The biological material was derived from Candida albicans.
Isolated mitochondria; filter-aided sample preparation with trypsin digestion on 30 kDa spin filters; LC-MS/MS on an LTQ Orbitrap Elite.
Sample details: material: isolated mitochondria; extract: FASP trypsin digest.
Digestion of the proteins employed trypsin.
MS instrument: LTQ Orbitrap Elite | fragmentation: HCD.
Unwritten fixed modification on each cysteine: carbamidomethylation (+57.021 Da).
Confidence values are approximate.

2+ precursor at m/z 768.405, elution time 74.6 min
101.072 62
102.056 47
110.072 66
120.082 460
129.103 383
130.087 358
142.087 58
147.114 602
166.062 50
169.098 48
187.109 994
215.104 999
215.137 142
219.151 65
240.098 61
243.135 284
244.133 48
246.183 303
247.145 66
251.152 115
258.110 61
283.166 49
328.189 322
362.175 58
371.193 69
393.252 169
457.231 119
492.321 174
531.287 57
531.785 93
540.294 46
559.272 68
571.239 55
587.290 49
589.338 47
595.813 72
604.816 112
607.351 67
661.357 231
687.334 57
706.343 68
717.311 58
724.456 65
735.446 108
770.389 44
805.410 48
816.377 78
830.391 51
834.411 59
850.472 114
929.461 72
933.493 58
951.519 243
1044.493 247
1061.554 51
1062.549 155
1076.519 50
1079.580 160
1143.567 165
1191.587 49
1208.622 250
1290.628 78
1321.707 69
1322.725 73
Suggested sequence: DVLEQTDKDVFVK
Reliability: 99%
Molecular formula: C68H110N16O24
Calculated monoisotopic mass: 1534.7879 Da
Intensity explained: 85%
Bond coverage: 11 of 12
Residues whose order the peaks leave open: D1-V2
Assigned peaks:
m/z 101.07: Q immonium
m/z 102.06: E immonium
m/z 120.08: F immonium
m/z 129.10: y1-H2O+
m/z 130.09: y1-NH3+
m/z 147.11: y1+
m/z 187.11: a2+
m/z 215.10: b2+
m/z 219.15: internal VF-CO
m/z 240.10: internal EQ-H2O
m/z 243.14: internal LE
m/z 244.13: internal DK
m/z 246.18: y2+
m/z 247.15: internal VF
m/z 258.11: internal EQ
m/z 328.19: b3+
m/z 362.18: internal DVF
m/z 371.19: internal LEQ
m/z 393.25: y3+
m/z 457.23: b4+
m/z 492.32: y4+
m/z 531.29: y9-H2O++
m/z 531.79: y9-NH3++
m/z 540.29: y9++
m/z 589.34: y5-H2O+
m/z 595.81: y10-H2O++
m/z 604.82: y10++
m/z 607.35: y5+
m/z 661.36: y11++
m/z 735.45: y6+
m/z 850.47: y7+
m/z 929.46: b8+
m/z 951.52: y8+
m/z 1044.49: b9+
m/z 1062.55: y9-NH3+
m/z 1079.58: y9+
m/z 1143.57: b10+
m/z 1191.59: y10-NH3+
m/z 1208.62: y10+
m/z 1290.63: b11+
m/z 1321.71: y11+